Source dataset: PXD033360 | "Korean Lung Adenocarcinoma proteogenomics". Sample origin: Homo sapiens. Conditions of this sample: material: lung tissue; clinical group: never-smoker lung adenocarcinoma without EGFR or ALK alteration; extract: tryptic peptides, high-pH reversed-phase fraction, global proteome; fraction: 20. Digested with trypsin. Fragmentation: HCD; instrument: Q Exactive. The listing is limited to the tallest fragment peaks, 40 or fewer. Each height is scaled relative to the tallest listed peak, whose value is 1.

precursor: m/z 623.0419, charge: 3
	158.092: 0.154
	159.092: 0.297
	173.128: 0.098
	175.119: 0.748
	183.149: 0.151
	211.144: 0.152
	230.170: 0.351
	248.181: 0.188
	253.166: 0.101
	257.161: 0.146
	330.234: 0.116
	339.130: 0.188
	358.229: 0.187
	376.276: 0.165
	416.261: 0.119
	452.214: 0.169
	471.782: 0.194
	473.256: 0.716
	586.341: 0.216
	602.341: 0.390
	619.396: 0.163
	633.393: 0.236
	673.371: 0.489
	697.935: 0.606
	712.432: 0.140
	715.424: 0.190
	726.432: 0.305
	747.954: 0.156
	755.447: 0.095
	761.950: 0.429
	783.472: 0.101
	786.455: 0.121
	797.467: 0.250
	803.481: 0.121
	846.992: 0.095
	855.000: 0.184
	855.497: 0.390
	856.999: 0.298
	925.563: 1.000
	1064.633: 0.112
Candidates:
  [TMT6plex]-QDLSLRPLIWAAVR, probability 99%
Elemental formula: C83[13C]4H144N23[15N]O21
Calculated monoisotopic mass: 1866.1042 Da
Cleavages seen: 12 of 13
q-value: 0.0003
Species: Homo sapiens
Order taken from the database: P7-L8
Fragment ions:
175.119: y(1) +R
416.261: y(4) +AAV
602.341: y(5) +W
715.424: y(6) +I
925.563: y(8) +PL
697.935: y(12)++
755.447: y(13)++ +D
358.229: b(1) +[TMT6plex]-Q
473.256: b(2) +D
586.341: b(3) +L
673.371: b(4) +S
786.455: b(5) +L
471.782: b(6)++ +R
633.393: b(9)++ +PLI
726.432: b(10)++ +W
761.950: b(11)++ +A
797.467: b(12)++ +A
158.092: y(1)-NH3
257.161: y(2)-NH3
1064.633: y(9)-NH3
330.234: a(1)
183.149: int(PL-CO)
211.144: int(PL)
159.092: Imm-W
230.170: tag ion